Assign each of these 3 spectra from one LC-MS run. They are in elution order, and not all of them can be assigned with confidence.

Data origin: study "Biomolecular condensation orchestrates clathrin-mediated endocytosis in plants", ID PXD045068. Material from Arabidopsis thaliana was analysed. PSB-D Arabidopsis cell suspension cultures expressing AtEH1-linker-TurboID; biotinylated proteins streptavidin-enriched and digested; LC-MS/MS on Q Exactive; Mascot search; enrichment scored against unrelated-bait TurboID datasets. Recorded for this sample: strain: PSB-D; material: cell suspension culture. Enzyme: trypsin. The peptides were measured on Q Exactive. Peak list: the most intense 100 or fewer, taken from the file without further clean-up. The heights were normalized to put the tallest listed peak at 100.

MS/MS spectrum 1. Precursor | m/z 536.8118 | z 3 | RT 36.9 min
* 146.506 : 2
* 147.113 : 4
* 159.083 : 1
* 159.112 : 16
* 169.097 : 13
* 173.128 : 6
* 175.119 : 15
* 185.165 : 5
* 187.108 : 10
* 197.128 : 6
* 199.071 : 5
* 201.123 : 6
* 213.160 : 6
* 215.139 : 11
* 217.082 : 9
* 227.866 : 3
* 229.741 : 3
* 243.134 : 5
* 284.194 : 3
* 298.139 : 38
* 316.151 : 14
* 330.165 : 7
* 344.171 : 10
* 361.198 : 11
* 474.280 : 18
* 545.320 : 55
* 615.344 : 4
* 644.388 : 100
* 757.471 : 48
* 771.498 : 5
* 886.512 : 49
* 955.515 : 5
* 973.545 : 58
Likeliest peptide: unknown
Several fragments fit a peptide of similar m/z: VSEIVALWR (2+, m/z 536.81): 175.119 = y_1, 187.108 = b_2, 316.151 = b_3, 361.198 = y_2, 474.280 = y_3, 545.320 = y_4, 644.388 = y_5, 757.471 = y_6, 886.512 = y_7, 973.545 = y_8

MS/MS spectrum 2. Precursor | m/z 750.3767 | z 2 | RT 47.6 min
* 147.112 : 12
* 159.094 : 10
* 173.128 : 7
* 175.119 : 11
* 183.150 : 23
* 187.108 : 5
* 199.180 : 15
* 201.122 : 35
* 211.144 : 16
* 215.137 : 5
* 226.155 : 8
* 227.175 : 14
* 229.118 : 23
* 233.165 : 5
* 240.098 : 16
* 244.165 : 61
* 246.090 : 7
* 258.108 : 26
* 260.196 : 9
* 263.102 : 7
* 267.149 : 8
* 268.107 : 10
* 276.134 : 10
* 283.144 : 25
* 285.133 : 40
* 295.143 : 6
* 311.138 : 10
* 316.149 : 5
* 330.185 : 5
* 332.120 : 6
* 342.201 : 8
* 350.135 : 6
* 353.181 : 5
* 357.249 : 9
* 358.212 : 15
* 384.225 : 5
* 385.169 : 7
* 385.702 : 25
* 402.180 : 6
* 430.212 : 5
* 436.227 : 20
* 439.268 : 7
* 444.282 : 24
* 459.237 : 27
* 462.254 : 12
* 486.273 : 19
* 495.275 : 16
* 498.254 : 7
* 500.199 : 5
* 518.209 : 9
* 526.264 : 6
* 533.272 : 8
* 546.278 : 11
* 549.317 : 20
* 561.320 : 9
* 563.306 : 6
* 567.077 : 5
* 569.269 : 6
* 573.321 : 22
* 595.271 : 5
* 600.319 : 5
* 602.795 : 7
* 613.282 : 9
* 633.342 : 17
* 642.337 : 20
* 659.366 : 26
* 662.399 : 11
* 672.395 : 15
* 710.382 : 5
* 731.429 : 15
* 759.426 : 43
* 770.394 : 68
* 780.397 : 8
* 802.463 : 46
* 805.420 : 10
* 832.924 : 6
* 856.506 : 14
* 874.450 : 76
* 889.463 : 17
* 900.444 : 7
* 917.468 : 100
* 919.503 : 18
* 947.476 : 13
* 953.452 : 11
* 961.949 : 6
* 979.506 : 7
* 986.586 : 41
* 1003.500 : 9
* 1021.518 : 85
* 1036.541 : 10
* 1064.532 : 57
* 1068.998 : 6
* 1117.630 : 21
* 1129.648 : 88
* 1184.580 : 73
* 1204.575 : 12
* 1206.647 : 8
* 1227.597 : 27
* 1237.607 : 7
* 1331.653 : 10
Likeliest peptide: unassigned

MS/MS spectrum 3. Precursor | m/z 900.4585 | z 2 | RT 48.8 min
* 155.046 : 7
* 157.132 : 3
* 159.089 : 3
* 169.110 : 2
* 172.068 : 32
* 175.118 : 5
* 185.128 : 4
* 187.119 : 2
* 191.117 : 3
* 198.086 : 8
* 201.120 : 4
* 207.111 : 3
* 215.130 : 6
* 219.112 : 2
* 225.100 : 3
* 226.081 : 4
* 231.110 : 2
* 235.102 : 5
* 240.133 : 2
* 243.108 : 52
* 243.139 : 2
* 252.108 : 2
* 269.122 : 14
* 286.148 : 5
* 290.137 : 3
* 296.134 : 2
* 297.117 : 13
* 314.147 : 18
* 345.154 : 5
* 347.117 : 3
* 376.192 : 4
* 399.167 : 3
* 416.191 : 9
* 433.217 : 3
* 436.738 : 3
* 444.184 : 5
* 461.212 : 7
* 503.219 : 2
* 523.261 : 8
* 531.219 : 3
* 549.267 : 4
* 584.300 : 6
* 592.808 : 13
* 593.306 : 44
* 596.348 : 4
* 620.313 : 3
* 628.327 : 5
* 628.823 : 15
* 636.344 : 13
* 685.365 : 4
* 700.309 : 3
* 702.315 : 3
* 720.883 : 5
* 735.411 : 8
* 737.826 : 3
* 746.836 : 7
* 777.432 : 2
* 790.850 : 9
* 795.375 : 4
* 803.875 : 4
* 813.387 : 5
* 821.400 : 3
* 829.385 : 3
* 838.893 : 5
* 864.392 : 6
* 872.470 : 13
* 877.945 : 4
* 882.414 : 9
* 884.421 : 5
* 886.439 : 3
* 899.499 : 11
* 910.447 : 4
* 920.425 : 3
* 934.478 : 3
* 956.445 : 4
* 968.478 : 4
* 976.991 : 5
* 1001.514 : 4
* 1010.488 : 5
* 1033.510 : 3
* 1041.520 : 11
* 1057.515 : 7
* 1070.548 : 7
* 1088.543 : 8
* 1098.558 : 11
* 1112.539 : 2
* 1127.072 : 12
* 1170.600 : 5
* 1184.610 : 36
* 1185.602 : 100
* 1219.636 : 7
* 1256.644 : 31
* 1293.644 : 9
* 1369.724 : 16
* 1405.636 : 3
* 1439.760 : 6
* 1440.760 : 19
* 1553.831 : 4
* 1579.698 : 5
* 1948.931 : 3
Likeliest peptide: none found